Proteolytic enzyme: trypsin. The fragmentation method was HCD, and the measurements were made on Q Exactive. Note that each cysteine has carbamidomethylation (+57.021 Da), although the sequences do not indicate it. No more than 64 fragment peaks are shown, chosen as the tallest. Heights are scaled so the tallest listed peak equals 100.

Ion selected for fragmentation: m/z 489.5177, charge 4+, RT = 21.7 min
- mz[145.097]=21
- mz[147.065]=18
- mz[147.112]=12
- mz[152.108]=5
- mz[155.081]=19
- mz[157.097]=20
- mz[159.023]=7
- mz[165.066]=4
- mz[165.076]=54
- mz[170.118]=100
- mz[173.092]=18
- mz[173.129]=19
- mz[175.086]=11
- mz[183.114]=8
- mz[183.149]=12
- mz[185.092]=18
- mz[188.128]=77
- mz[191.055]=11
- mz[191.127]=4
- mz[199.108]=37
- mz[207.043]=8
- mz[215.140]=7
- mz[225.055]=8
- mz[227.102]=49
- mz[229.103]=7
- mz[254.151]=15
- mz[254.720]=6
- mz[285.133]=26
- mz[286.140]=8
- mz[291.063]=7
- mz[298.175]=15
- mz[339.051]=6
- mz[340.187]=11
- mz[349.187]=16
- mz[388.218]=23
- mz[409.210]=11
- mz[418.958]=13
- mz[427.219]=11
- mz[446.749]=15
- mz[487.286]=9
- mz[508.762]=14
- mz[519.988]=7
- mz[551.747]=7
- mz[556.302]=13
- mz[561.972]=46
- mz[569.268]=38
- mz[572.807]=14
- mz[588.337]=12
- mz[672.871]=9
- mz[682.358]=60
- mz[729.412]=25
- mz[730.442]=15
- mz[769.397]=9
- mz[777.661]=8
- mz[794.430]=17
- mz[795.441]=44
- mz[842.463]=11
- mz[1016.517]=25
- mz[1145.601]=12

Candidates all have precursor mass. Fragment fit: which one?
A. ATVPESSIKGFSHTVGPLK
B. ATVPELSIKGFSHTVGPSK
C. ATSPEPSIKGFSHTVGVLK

ATVPELSIKGFSHTVGPSK, listed as B.

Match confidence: 99%
Explained peaks: 147.112 [y1], 388.218 [y4], 487.286 [y5], 588.337 [y6], 1016.517 [y10], 508.762 [y10++], 572.807 [y11++], 672.871 [y13++], 729.412 [y14++], 842.463 [y16++], 561.972 [y16+++], 173.092 [b2], 157.097 [y3-H2O++], 794.430 [y8-H2O], 155.081 [b2-H2O], 254.151 [b3-H2O], 145.097 [a2], 298.175 [int TVP], 340.187 [int PEL], 427.219 [int TVPE]